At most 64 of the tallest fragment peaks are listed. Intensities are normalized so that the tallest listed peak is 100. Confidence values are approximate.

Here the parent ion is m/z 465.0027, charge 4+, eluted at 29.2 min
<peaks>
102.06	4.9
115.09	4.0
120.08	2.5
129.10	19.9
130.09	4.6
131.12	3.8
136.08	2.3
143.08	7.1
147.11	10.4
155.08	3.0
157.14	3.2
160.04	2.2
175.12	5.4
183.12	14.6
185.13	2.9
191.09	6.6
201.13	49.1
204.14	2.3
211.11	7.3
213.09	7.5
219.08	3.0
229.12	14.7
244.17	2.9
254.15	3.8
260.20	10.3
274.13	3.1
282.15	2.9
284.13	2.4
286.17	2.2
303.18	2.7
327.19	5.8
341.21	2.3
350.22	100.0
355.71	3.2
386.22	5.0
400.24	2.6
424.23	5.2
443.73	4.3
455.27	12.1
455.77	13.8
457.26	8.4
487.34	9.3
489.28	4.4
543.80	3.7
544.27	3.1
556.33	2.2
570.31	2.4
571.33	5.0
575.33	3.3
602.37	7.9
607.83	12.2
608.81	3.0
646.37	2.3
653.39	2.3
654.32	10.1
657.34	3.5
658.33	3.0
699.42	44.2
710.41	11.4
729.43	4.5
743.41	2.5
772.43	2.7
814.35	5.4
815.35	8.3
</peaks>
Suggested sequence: IAETEVGANDKPEKDIK
Assignment confidence: 90%
Molecular formula: C79H133N21O30
Calculated mass: 1855.9527 Da
Mass error: +15.6 ppm
Share of listed intensity explained: 15%
Bond coverage: 7 of 16
Order not fixed by the main ion series: I1-A2, E3-E5, G7-A8, N9-K11, P12-D15
Matched peaks:
<peaks>
102.06	4.9 [imm E]
115.09	4.0 [none]
120.08	2.5 [none]
129.10	19.9 [y1-H2O]
130.09	4.6 [y1-NH3]
131.12	3.8 [none]
136.08	2.3 [none]
143.08	7.1 [none]
147.11	10.4 [y1]
155.08	3.0 [none]
157.14	3.2 [a2]
160.04	2.2 [none]
175.12	5.4 [none]
183.12	14.6 [none]
185.13	2.9 [b2]
191.09	6.6 [none]
201.13	49.1 [none]
204.14	2.3 [none]
211.11	7.3 [none]
213.09	7.5 [none]
219.08	3.0 [none]
229.12	14.7 [none]
244.17	2.9 [none]
254.15	3.8 [none]
260.20	10.3 [y2]
274.13	3.1 [none]
282.15	2.9 [none]
284.13	2.4 [none]
286.17	2.2 [none]
303.18	2.7 [none]
327.19	5.8 [none]
341.21	2.3 [none]
350.22	100.0 [none]
355.71	3.2 [none]
386.22	5.0 [none]
400.24	2.6 [none]
424.23	5.2 [none]
443.73	4.3 [none]
455.27	12.1 [none]
455.77	13.8 [none]
457.26	8.4 [none]
487.34	9.3 [none]
489.28	4.4 [none]
543.80	3.7 [y9^2]
544.27	3.1 [b5]
556.33	2.2 [none]
570.31	2.4 [none]
571.33	5.0 [none]
575.33	3.3 [none]
602.37	7.9 [none]
607.83	12.2 [y11^2]
608.81	3.0 [none]
646.37	2.3 [none]
653.39	2.3 [none]
654.32	10.1 [none]
657.34	3.5 [none]
658.33	3.0 [none]
699.42	44.2 [none]
710.41	11.4 [none]
729.43	4.5 [y6]
743.41	2.5 [none]
772.43	2.7 [none]
814.35	5.4 [none]
815.35	8.3 [none]
</peaks>

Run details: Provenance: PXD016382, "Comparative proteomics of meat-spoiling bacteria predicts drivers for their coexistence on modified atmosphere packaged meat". Experimental condition: material: bacterial cells; medium: meat simulation medium; time: exponential growth phase. The protein sample was treated with trypsin for digestion. MS instrument: Q Exactive HF-X | fragmentation: HCD.